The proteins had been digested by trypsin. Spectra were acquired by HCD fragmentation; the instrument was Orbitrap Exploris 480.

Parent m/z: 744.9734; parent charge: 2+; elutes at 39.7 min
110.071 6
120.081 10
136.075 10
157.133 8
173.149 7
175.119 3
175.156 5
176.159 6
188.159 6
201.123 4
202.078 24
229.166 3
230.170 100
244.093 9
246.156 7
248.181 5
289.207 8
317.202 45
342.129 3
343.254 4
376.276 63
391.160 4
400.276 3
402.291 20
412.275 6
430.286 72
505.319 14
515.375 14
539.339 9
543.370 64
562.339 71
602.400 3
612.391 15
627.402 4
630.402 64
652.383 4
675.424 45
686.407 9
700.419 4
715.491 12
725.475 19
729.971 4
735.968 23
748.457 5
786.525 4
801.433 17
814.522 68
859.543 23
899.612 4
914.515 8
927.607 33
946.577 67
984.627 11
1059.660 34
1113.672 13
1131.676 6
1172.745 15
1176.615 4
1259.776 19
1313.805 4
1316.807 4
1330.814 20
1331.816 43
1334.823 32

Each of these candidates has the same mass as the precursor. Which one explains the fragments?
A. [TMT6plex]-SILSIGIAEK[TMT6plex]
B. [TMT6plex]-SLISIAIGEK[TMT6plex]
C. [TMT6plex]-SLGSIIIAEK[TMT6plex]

Answer: B ([TMT6plex]-SLISIAIGEK[TMT6plex]). The matched b and y ions number 12 for A, 16 for B and 8 for C.

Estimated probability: 99%
Peak labels:
376.276  y1
505.319  y2
562.339  y3
675.424  y4
859.543  y6
946.577  y7
1059.660  y8
1172.745  y9
317.202  b1
430.286  b2
543.370  b3
630.402  b4
814.522  b6
927.607  b7
984.627  b8
1113.672  b9
412.275  b2-H2O
612.391  b4-H2O
725.475  b5-H2O
289.207  a1
402.291  a2
515.375  a3
786.525  a6
899.612  a7
735.968  parent-H2O 2+
201.123  internal-IS
230.170  tag ion